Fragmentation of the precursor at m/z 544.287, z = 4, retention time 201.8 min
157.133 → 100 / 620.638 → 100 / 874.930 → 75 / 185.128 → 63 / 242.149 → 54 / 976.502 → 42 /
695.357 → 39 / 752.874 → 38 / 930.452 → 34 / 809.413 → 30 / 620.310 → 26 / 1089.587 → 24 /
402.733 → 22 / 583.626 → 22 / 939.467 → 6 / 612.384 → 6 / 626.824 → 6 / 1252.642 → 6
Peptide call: LALQMIDHYLGDTLRETGK
Certainty: possible, 50%
Other possibilities: IALQMIDHYLGDTLRETGK - possible, 50%
I/L variants: identical fragment masses.
Neutral mass: 2173.119 Da
Peak annotations for the first candidate: {"a2": 157.133, "b2": 185.128, "int LQ": 242.149, "y7^2+": 402.733, "y15^3+": 583.626, "y11^2+": 626.824, "y12^2+": 695.357, "y13^2+": 752.874, "y14^2+": 809.413, "y15^2+": 874.930, "y16-NH3^2+": 930.452, "y9": 976.502, "y10": 1089.587, "y11": 1252.642}

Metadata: Species of origin: Pseudomonas putida KT2440. Conditions of this sample: strain: PaW85 (KT2440 isogenic); material: whole cells; genotype: rluA deletion; medium: M9 glucose + casamino acids; time: mid-log phase. The protein sample was treated with trypsin for digestion. Instrument used: LTQ Orbitrap XL.